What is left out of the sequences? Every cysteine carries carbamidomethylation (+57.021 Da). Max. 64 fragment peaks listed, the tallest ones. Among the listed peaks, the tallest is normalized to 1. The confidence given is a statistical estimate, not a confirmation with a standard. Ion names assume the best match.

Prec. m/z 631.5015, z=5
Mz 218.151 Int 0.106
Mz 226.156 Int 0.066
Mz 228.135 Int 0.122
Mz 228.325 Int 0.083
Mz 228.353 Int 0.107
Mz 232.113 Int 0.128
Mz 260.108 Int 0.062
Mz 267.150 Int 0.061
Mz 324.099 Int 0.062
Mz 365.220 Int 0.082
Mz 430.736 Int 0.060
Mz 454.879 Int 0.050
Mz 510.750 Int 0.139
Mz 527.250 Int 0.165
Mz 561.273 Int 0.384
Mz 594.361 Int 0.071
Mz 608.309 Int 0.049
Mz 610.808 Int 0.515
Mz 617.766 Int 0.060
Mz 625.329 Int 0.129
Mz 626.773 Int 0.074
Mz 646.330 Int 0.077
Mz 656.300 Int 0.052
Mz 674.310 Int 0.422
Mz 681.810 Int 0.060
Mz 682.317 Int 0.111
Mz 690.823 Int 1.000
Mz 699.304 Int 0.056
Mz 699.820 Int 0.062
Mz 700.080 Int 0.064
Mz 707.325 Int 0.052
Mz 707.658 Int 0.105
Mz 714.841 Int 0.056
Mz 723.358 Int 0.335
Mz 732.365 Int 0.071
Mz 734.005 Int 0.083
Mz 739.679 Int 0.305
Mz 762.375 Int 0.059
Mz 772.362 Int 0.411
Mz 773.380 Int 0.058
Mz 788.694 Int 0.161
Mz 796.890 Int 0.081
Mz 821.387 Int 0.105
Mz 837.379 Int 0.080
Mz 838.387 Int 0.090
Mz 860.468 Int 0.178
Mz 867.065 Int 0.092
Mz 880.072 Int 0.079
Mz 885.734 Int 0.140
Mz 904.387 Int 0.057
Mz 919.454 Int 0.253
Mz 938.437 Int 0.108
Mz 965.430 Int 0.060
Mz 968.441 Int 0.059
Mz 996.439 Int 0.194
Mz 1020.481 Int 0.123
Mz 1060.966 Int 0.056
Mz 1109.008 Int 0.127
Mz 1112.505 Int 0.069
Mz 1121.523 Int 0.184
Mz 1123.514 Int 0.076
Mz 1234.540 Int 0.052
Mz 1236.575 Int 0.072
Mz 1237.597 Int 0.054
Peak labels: {"y(2) +AK": 218.151, "y(3) +F": 365.220, "y(5) +TK": 594.361, "y(7) +HE": 860.468, "y(7)^2": 430.736, "y(8) +C": 1020.481, "y(8)^2": 510.750, "y(9) +T": 1121.523, "y(9)^2": 561.273, "y(10)^2 +V": 610.808, "y(11)^2 +C": 690.823, "y(12)^2 +Y": 772.362, "y(16)^2": 996.439, "y(17)^3 +K": 707.325, "y(18)^2 +P": 1109.008, "y(18)^3": 739.679, "y(19)^3 +F": 788.694, "y(22)^3 +GSF": 885.734, "y(24)^3 +GT": 938.437, "b(2) +QV": 228.135, "b(14)^2": 732.365, "y(11)-H2O^2": 681.810, "y(11)-NH3^2": 682.317, "y(13)-NH3^2": 837.379, "b(7)-H2O": 625.329, "b(8)-NH3": 773.380, "b(9)-H2O": 919.454, "b(14)-H2O^2": 723.358, "b(15)-H2O^2": 796.890, "int PK": 226.156, "int CV-CO": 232.113, "int CV": 260.108, "int YC": 324.099, "int PKGED": 527.250, "int PKGEDF": 674.310, "y(17)^3+i": 707.658}
Rank 1: QVIGTGSFFPKGEDFYCVTCHETKFAK
Confidence: 0.99
Next best: none in contention
Molecular formula: C143H209N35O42S2
Error: -0.8 ppm
Protein match: Four and a half LIM domains protein 1 (Fhl1, P97447)
Organism: Mus musculus
Neutral mass: 3152.471 Da

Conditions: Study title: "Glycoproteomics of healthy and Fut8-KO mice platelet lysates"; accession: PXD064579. The sample originates from Mus musculus. The study checks by N-glycoproteomics whether knocking out Fut8, the enzyme that adds core fucose, removes core fucosylation from mouse platelet proteins. Platelet lysates from healthy wild-type mice (n = 3) and Fut8 knockout mice (n = 3) were compared. Platelet lysate proteins reduced, alkylated, trypsin digested, desalted on R3-C18 SPE, glycopeptides enriched by ZIC-HILIC-C8 SPE; nanoLC C18 75 min gradient, Orbitrap Exploris 480 positive mode DDA top10 HCD. Recorded for this sample: material: platelet lysate; extract: HILIC glycopeptide enrichment of tryptic peptides. Enzyme: trypsin. MS2 spectra: HCD, acquired on Orbitrap Exploris 480.